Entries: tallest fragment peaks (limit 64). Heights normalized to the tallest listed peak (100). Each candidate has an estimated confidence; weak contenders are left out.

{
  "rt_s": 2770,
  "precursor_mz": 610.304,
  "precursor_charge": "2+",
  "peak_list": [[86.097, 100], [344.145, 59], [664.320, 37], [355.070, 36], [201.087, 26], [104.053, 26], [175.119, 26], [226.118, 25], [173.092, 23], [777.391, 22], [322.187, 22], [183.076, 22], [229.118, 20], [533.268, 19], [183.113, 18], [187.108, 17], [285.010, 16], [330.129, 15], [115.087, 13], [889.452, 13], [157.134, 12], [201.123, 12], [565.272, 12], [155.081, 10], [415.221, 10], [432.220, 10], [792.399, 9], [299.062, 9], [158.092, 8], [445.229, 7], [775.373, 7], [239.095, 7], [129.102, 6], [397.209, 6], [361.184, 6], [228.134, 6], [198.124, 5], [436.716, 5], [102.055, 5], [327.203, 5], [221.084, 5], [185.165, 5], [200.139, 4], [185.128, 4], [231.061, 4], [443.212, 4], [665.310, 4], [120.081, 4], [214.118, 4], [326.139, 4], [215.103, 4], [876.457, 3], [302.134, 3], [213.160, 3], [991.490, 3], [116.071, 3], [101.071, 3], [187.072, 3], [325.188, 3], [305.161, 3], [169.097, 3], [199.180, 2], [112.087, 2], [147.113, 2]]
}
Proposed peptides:
#1 IDDVIMTAGER: 0.99
Molecular formula: C50H86N14O19S
Calculated monoisotopic mass: 1218.5914 Da
Intensity explained: 53%
Bond coverage: 7 of 10
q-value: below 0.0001
Taxon: Priestia megaterium
Precursor neutral mass: 1218.593 Da
Stretches of unproven order: I1-D2, I5-M6, G9-E10
Matched peaks: 175.119 [y1] | 361.184 [y3] | 432.220 [y4] | 533.268 [y5] | 777.391 [y7] | 876.457 [y8] | 991.490 [y9] | 229.118 [b2] | 344.145 [b3] | 443.212 [b4] | 158.092 [y1-NH3] | 201.123 [a2] | 415.221 [a4] | 155.081 [internal-TA-H2O] | 173.092 [internal-TA] | 185.165 [internal-VI-CO] | 187.072 [internal-GE] | 187.108 [internal-DV-CO] | 213.160 [internal-VI] | 215.103 [internal-DV] | 231.061 [internal-DD] | 330.129 [internal-DDV] | 86.097 [immonium L/I] | 102.055 [immonium E] | 104.053 [immonium M] | 112.087 [immonium R-NH3]

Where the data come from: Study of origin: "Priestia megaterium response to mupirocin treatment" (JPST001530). Organism: Priestia megaterium NBRC 15308 = ATCC 14581. The sample: strain: NBRC 15308 (ATCC 14581). The enzyme used for digestion was trypsin. Note that the instrument was Q Exactive.